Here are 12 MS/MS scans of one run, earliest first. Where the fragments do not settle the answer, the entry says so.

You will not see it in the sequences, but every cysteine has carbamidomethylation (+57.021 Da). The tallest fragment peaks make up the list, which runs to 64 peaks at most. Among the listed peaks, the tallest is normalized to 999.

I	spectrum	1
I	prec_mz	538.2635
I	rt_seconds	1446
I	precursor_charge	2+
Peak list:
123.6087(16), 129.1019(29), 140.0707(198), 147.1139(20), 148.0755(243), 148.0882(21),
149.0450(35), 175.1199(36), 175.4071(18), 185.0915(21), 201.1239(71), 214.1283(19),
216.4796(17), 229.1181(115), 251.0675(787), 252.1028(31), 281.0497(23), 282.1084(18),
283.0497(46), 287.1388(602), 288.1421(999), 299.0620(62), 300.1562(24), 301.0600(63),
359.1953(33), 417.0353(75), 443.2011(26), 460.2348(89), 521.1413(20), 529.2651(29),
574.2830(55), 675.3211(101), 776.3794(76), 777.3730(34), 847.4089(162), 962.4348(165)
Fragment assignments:
- 175.1199: y1 +R
- 460.2348: y4 +PGM
- 574.2830: y5 +N
- 675.3211: y6 +T
- 776.3794: y7 +T
- 847.4089: y8 +A
- 962.4348: y9 +D
- 229.1181: b2 +ID
- 300.1562: b3 +A
- 443.2011: y4-NH3
- 201.1239: a2
- 529.2651: prec-H2O^2
Peptide: IDATTNPGMR
Assignment confidence: 99%
Calculated monoisotopic mass: 1074.5128 Da; Matched intensity: 22%; Taxon: Aspergillus oryzae

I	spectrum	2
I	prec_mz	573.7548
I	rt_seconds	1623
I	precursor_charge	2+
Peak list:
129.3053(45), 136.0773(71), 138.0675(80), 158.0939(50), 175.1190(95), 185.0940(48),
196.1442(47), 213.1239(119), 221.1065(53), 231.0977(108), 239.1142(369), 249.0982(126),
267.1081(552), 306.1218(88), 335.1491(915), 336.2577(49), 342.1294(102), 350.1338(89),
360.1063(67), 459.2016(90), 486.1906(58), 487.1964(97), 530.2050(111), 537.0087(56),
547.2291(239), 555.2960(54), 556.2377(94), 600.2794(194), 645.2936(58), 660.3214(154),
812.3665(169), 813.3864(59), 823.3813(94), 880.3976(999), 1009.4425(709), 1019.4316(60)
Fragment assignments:
- 175.1190: y1 +R
- 335.1491: y2 +C
- 547.2291: y4 +PD
- 660.3214: y5 +L
- 823.3813: y6 +Y
- 880.3976: y7 +G
- 1009.4425: y8 +E
- 267.1081: b2 +HE
- 487.1964: b4 +GY
- 600.2794: b5 +L
- 812.3665: b7 +PD
- 158.0939: y1-NH3
- 530.2050: y4-NH3
- 249.0982: b2-H2O
- 306.1218: b3-H2O
- 239.1142: a2
- 459.2016: a4
- 350.1338: EGY internal
- 136.0773: imm. Y
Peptide: HEGYLPDCR
Assignment confidence: 99%
Calculated monoisotopic mass: 1145.4924 Da; Matched intensity: 82%

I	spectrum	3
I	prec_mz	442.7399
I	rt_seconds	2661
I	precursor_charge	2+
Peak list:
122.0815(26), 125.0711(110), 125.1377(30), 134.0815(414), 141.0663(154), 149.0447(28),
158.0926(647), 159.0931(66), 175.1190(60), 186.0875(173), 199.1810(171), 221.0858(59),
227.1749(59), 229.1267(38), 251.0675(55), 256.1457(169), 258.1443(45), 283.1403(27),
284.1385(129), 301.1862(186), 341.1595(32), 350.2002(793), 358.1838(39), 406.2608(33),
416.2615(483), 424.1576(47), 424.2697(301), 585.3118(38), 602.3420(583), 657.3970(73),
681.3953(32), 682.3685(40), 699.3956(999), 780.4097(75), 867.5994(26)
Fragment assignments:
- 175.1190: y1 +R
- 416.2615: y4 +GLA
- 602.3420: y5 +W
- 699.3956: y6 +P
- 350.2002: y6^2
- 186.0875: b2 +NA
- 283.1403: b3 +P
- 229.1267: y2-NH3
- 585.3118: y5-NH3
- 682.3685: y6-NH3
- 158.0926: a2
- 256.1457: PW-CO internal
- 284.1385: PW internal
- 341.1595: PWG internal
- 159.0931: imm. W
Peptide: NAPWGLAR
Assignment confidence: 98%
Calculated monoisotopic mass: 883.4664 Da; Matched intensity: 69%; Taxon: Aspergillus oryzae

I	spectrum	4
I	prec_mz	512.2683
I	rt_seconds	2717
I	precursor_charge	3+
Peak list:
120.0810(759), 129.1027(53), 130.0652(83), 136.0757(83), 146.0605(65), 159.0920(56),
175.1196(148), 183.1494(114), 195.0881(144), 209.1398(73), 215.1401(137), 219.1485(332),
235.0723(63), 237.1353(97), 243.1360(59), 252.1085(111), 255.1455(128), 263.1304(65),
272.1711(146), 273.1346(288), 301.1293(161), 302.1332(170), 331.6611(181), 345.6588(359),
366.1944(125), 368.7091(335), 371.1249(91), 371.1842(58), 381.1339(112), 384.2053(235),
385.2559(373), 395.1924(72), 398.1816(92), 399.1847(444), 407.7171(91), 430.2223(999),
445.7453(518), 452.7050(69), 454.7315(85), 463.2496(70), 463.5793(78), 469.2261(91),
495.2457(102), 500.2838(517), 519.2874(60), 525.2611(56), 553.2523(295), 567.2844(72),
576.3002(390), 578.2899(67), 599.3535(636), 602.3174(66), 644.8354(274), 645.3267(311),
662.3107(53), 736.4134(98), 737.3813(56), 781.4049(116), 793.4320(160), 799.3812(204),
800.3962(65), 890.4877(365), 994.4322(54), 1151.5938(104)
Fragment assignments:
- 175.1196: y1 +R
- 272.1711: y2 +P
- 385.2559: y3 +L
- 500.2838: y4 +D
- 599.3535: y5 +V
- 736.4134: y6 +H
- 368.7091: y6^2
- 793.4320: y7 +G
- 890.4877: y8 +P
- 445.7453: y8^2
- 519.2874: y9^2 +F
- 1151.5938: y11 +GG
- 576.3002: y11^2
- 644.8354: y12^2 +H
- 430.2223: y12^3
- 463.2496: y13^3 +V
- 384.2053: b3 +FVH
- 645.3267: b6 +GGF
- 799.3812: b8 +PG
- 255.1455: y2-NH3
- 366.1944: b3-H2O
- 219.1485: a2
- 195.0881: HG internal
- 209.1398: VH-CO internal
- 237.1353: VH internal
- 252.1085: HGG internal
- 120.0810: imm. F
Peptide: FVHGGFPGHVDLPR
Assignment confidence: 99%
Calculated monoisotopic mass: 1533.7841 Da; Matched intensity: 65%; Taxon: Aspergillus oryzae

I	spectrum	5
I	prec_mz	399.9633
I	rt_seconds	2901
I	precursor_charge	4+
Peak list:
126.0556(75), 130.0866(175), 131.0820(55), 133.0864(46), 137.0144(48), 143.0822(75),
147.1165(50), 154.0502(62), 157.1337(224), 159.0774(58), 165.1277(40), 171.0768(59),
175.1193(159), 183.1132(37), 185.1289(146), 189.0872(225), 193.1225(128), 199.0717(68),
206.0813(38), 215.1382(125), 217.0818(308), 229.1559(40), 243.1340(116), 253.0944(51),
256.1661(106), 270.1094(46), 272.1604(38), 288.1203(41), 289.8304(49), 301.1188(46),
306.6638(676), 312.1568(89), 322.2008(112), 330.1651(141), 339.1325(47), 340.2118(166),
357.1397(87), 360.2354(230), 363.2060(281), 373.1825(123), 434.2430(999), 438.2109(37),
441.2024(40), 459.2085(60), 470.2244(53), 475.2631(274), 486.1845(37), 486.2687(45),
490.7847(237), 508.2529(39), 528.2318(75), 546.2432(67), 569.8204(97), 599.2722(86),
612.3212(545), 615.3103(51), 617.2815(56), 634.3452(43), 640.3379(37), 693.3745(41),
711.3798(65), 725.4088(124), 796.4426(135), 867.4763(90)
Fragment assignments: nothing assigned
Peptide: no reliable match

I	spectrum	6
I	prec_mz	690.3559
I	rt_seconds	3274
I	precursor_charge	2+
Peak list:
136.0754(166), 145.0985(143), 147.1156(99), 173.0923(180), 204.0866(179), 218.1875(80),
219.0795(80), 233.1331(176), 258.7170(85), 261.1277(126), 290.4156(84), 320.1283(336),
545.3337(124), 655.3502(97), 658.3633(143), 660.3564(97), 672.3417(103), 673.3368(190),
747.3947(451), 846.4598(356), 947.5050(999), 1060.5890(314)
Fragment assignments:
- 147.1156: y1 +K
- 545.3337: y5
- 660.3564: y6 +D
- 747.3947: y7 +S
- 846.4598: y8 +V
- 947.5050: y9 +T
- 1060.5890: y10 +I
- 173.0923: b2 +TA
- 320.1283: b3 +M(ox)
- 145.0985: a2
- 658.3633: prec-CH4SO^2
- 219.0795: AM(ox) internal
- 233.1331: M(ox)I-CO internal
- 261.1277: M(ox)I internal
Peptide: TAM(ox)ITVSDIDGLK
Assignment confidence: 99%
Calculated monoisotopic mass: 1378.7014 Da; Matched intensity: 79%; Taxon: Aspergillus oryzae

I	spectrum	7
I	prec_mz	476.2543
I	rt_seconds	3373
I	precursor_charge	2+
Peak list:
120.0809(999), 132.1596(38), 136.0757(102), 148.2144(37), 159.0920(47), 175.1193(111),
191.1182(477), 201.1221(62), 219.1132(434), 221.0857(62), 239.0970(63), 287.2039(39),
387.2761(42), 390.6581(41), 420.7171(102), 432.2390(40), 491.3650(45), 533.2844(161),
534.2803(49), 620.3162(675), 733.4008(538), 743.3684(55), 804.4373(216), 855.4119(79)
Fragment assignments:
- 175.1193: y1 +R
- 432.2390: y3 +WA
- 533.2844: y4 +T
- 620.3162: y5 +S
- 733.4008: y6 +L
- 804.4373: y7 +A
- 219.1132: b2 +FA
- 191.1182: a2
- 201.1221: LS internal
- 120.0809: imm. F
- 159.0920: imm. W
Peptide: FALSTWAR
Assignment confidence: 99%
Calculated monoisotopic mass: 950.4974 Da; Matched intensity: 83%

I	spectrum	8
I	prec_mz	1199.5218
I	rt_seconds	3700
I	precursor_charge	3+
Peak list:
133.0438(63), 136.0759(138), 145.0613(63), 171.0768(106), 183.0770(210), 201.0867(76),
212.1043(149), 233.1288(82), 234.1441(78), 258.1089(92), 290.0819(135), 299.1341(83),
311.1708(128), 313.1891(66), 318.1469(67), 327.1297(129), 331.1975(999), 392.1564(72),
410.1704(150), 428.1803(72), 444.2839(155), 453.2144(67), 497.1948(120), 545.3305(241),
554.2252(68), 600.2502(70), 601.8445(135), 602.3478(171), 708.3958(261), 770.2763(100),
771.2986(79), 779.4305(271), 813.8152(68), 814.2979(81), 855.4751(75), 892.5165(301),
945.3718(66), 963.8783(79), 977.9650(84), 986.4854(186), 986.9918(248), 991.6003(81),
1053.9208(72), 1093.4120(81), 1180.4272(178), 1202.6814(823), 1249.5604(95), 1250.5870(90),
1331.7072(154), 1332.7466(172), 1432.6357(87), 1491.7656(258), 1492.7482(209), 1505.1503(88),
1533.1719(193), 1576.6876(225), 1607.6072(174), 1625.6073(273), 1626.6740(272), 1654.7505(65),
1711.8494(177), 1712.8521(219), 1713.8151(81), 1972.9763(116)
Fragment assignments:
- 234.1441: y2 +SK
- 331.1975: y3 +P
- 444.2839: y4 +L
- 545.3305: y5 +T
- 708.3958: y6 +Y
- 779.4305: y7 +A
- 892.5165: y8 +L
- 991.6003: y9 +V
- 1202.6814: y11 +PN
- 601.8445: y11^2
- 1331.7072: y12 +E
- 1491.7656: y13 +C
- 1711.8494: y15 +GY
- 986.4854: y17^2 +PY
- 1249.5604: y21^2
- 201.0867: b2 +EA
- 258.1089: b3 +G
- 1625.6073: b16
- 313.1891: y3-H2O
- 977.9650: y17-NH3^2
- 183.0770: b2-H2O
- 327.1297: b4-H2O
- 428.1803: b5-H2O
- 1607.6072: b16-H2O
- 145.0613: GS internal
- 212.1043: PN internal
- 290.0819: CE internal
- 311.1708: PNV internal
- 318.1469: PYG internal
- 133.0438: imm. C(cam)
- 136.0759: imm. Y
- 602.3478: y11^2 isotope
- 986.9918: y17^2 isotope
- 1712.8521: y15 isotope
Peptide: EAGSTSGGSTTYHCNDPYGYCEPNVLAYTLPSK
Assignment confidence: 99%
Calculated monoisotopic mass: 3595.5508 Da; Matched intensity: 67%; Taxon: Aspergillus oryzae

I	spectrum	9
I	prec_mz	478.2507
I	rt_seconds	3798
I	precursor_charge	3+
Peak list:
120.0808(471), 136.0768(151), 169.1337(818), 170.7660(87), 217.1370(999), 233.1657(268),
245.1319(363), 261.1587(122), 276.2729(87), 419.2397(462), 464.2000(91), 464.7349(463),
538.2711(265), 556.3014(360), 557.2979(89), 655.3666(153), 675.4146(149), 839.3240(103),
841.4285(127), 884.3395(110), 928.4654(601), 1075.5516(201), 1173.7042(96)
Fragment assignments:
- 419.2397: y3 +PFR
- 556.3014: y4 +H
- 655.3666: y5 +V
- 841.4285: y7 +GE
- 928.4654: y8 +S
- 464.7349: y8^2
- 538.2711: y9^2 +F
- 245.1319: b2 +IM
- 217.1370: a2
- 233.1657: LF-CO internal
- 261.1587: LF internal
- 120.0808: imm. F
Peptide: IMLFSGEVHPFR
Assignment confidence: 99%
Calculated monoisotopic mass: 1431.7333 Da; Matched intensity: 70%; Taxon: Aspergillus oryzae

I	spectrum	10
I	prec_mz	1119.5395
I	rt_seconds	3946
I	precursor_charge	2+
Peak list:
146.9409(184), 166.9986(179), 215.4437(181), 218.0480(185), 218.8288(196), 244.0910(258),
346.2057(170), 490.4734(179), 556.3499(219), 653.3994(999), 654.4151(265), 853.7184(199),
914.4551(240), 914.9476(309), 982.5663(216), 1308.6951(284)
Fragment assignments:
- 346.2057: y3 +AQK
- 556.3499: y5 +PL
- 653.3994: y6 +P
- 982.5663: y9 +SEL
- 1308.6951: y11 +YY
- 244.0910: b2 +NE
Peptide: NEIANCDIYYSELPPLAQK
Assignment confidence: 90%
Calculated monoisotopic mass: 2237.0674 Da; Matched intensity: 50%; Taxon: Aspergillus oryzae

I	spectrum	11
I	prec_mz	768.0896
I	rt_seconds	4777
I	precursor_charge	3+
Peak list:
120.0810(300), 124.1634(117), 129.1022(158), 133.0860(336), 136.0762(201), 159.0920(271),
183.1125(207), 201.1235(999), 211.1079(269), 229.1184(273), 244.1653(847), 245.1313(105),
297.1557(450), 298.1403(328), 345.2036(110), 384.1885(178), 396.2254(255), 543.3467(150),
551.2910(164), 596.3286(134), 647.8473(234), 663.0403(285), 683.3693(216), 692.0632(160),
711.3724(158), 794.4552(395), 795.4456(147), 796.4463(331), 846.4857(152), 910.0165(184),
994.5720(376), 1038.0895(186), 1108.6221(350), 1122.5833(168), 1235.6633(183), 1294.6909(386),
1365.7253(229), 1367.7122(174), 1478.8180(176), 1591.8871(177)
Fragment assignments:
- 244.1653: y2 +PK
- 543.3467: y5 +SVI
- 794.4552: y8 +GGH
- 1108.6221: y11 +SQV
- 1294.6909: y12 +W
- 647.8473: y12^2
- 1365.7253: y13 +A
- 683.3693: y13^2
- 1478.8180: y14 +L
- 1591.8871: y15 +I
- 796.4463: y15^2
- 910.0165: y17^2 +QV
- 663.0403: y19^3 +PA
- 229.1184: b2 +EV
- 711.3724: b7
- 129.1022: y1-H2O
- 211.1079: b2-H2O
- 298.1403: b3-H2O
- 201.1235: a2
- 297.1557: PAQ internal
- 384.1885: SPAQ internal
- 396.2254: PAQV internal
- 159.0920: imm. W
Peptide: EVSPAQVILAWSQVGGHSVIPK
Assignment confidence: 90%
Calculated monoisotopic mass: 2301.2481 Da; Matched intensity: 69%; Taxon: Aspergillus oryzae

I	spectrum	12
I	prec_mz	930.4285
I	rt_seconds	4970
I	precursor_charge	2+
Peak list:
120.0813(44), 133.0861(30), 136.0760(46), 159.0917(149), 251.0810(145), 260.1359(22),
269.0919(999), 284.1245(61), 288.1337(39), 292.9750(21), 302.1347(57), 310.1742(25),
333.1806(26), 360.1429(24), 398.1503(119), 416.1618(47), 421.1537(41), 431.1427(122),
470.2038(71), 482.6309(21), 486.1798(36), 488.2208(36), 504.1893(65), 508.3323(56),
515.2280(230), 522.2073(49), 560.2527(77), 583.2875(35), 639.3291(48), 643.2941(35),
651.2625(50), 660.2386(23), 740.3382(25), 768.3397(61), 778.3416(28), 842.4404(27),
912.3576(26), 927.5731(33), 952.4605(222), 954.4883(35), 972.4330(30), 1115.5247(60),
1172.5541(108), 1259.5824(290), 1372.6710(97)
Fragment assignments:
- 310.1742: y2 +YK
- 639.3291: y5 +SEL
- 952.4605: y8 +PTD
- 1115.5247: y9 +Y
- 1172.5541: y10 +G
- 1259.5824: y11 +S
- 1372.6710: y12 +L
- 302.1347: b3 +EAT
- 488.2208: b4 +W
- 284.1245: b3-H2O
- 470.2038: b4-H2O
- 583.2875: b5-H2O
- 643.2941: PTDSEL internal
- 136.0760: imm. Y
- 159.0917: imm. W
Peptide: EATWLSGYPTDSELYK
Assignment confidence: 90%
Calculated monoisotopic mass: 1858.8625 Da; Matched intensity: 34%

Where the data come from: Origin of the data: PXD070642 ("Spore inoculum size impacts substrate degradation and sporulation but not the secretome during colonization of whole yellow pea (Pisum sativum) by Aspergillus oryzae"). Species listed for the study: Lathyrus oleraceus and Aspergillus oryzae RIB40. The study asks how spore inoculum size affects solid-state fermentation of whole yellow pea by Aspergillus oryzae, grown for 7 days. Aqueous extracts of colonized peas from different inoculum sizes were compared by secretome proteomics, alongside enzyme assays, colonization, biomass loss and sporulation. Recorded for this sample: material: aqueous extract of colonized pea; time: 7 days; medium: whole yellow pea (solid-state fermentation). The peptides result from digestion with trypsin. Recorded on Orbitrap Exploris 480.